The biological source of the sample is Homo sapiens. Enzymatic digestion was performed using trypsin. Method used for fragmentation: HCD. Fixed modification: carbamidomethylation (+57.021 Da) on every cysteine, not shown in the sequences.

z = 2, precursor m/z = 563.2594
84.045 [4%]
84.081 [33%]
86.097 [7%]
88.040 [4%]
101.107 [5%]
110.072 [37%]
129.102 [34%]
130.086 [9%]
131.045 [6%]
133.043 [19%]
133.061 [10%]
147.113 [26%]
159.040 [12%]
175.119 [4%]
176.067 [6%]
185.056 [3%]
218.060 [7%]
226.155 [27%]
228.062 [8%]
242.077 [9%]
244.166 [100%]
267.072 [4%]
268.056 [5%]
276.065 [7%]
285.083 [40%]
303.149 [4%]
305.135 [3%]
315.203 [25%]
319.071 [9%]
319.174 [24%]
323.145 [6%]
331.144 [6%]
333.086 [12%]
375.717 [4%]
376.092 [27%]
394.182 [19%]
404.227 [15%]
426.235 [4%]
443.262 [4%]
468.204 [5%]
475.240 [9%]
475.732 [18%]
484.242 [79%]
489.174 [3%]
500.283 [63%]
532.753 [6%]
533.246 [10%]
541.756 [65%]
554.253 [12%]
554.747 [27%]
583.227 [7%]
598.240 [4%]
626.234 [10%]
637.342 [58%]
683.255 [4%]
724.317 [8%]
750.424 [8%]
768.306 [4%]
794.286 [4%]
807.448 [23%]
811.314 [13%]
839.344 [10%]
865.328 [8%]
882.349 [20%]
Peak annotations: 147.113 -> y1+ +K | 244.166 -> y2+ +P | 315.203 -> y3+ +A | 443.262 -> y4+ +Q | 500.283 -> y5+ +G | 637.342 -> y6+ +H | 319.174 -> y6++ | 750.424 -> y7+ +L | 375.717 -> y7++ | 807.448 -> y8+ +G | 404.227 -> y8++ | 484.242 -> y9++ +C | 159.040 -> b1+ +(carb)-D | 319.071 -> b2+ +C | 376.092 -> b3+ +G | 489.174 -> b4+ +L | 626.234 -> b5+ +H | 683.255 -> b6+ +G | 811.314 -> b7+ +Q | 882.349 -> b8+ +A | 129.102 -> y1-H2O+ | 130.086 -> y1-NH3+ | 226.155 -> y2-H2O+ | 426.235 -> y4-NH3+ | 475.732 -> y9-NH3++ | 794.286 -> b7-NH3+ | 865.328 -> b8-NH3+ | 131.045 -> a1+ | 598.240 -> a5+ | 554.253 -> precursor-H2O++ | 554.747 -> precursor-NH3++ | 218.060 -> int(CG) | 323.145 -> int(HGQ) | 331.144 -> int(CGL) | 394.182 -> int(HGQA) | 468.204 -> int(CGLH) | 84.045 -> Q-NH3 immonium | 84.081 -> K-NH3 immonium | 86.097 -> L/I immonium | 88.040 -> D immonium | 101.107 -> K immonium | 110.072 -> H immonium | 133.043 -> C(cam) immonium
Call: (carb)-DCGLHGQAPK
Chance of being right: 99%
Could also be: none
Modified residues: carbamylation on the N-terminus
Molecular formula: C45H72N16O16S
Mass error: +0.8 ppm
From protein: General transcription factor II-I repeat domain-containing protein 1 (GTF2IRD1, Q9UHL9)
Location: 229-238
Protein's organism: Homo sapiens
Residues the ladder does not order: none